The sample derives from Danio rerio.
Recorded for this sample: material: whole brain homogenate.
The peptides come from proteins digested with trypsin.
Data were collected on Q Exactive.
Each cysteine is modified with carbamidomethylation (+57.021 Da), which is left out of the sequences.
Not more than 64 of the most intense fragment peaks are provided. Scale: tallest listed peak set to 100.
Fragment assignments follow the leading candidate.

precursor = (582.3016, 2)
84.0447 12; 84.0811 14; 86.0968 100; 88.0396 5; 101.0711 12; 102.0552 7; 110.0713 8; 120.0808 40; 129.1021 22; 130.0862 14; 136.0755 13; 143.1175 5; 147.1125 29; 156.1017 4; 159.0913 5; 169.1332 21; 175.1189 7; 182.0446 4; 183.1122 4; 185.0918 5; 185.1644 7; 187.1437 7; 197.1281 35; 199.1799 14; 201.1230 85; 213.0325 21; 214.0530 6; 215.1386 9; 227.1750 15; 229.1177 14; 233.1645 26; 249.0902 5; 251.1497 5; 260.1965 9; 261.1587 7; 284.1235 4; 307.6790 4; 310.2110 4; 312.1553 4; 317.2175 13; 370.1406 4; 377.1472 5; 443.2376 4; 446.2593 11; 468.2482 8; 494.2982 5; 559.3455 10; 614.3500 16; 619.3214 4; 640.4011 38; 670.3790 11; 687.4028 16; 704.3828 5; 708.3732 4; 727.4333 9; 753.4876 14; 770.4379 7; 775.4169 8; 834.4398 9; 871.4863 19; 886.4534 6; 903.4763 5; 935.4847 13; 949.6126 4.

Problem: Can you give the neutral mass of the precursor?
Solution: The m/z less the proton mass (1.00728), all multiplied by 2, is 1162.589 Da.

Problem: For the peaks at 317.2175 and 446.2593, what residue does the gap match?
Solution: A residue mass of 129.0426, that of glutamate (E), matches the observed gap of 129.0418.

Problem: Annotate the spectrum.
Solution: {"147.1125": "y1 +K", "260.1965": "y2 +L", "317.2175": "y3 +G", "446.2593": "y4 +E", "559.3455": "y5 +I", "687.4028": "y6 +Q", "834.4398": "y7 +M(+15.99)", "935.4847": "y8 +T", "468.2482": "y8++", "229.1177": "b2 +DI", "129.1021": "y1-H2O", "130.0862": "y1-NH3", "670.3790": "y6-NH3", "770.4379": "y7-CH4SO", "871.4863": "y8-CH4SO", "312.1553": "b3-H2O", "88.0396": "a1", "201.1230": "a2", "187.1437": "internal IT-CO", "197.1281": "internal IT-H2O", "215.1386": "internal IT", "249.0902": "internal TM(+15.99)", "377.1472": "internal TM(+15.99)Q", "84.0447": "imm E-H2O", "84.0811": "imm K-NH3", "86.0968": "imm L/I", "101.0711": "imm Q", "102.0552": "imm E"}

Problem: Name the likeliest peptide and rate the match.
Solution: DITM(+15.99)QIEGLK (confidence 99%)

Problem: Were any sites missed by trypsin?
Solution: Count: 0.

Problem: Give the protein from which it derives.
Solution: Keratin, type 1, gene 19d (krt1-19d, Q1LXK0), residues 192 to 201.

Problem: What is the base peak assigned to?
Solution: That peak, m/z 86.0968, is imm L/I: the immonium ion of leucine or isoleucine.